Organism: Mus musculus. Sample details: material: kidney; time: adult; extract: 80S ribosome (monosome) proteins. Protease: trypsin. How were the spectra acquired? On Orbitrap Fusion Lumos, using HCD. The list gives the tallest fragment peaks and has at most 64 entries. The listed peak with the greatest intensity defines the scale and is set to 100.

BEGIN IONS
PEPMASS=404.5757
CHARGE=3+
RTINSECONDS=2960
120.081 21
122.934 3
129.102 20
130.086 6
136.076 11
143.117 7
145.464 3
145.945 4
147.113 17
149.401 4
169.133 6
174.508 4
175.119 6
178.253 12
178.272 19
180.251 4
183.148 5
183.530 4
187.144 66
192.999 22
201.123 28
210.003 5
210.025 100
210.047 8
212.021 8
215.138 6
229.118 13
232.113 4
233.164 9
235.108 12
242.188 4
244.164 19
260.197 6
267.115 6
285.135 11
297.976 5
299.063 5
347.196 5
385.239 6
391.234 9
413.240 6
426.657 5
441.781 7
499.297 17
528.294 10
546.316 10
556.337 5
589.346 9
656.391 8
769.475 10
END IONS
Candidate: TLDILKHFPK
ID confidence: 0.99
Modifications: none
Chemical formula: C58H94N14O14
Calculated mass: 1210.7074 Da
Precursor mass error: -1.7 ppm
Explained intensity: 38%
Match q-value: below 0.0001
Taxon: Mus musculus
Precursor neutral mass: 1210.705 Da
Order not fixed by the main ion series: T1-L2
Labelled peaks: {"147.113": "y1 +K", "244.164": "y2 +P", "391.234": "y3 +F", "528.294": "y4 +H", "656.391": "y5 +K", "769.475": "y6 +L", "385.239": "y6 2+", "441.781": "y7 2+ +I", "499.297": "y8 2+ +D", "215.138": "b2 +TL", "556.337": "b5 +DIL", "129.102": "y1-H2O", "130.086": "y1-NH3", "187.144": "a2", "120.081": "imm F"}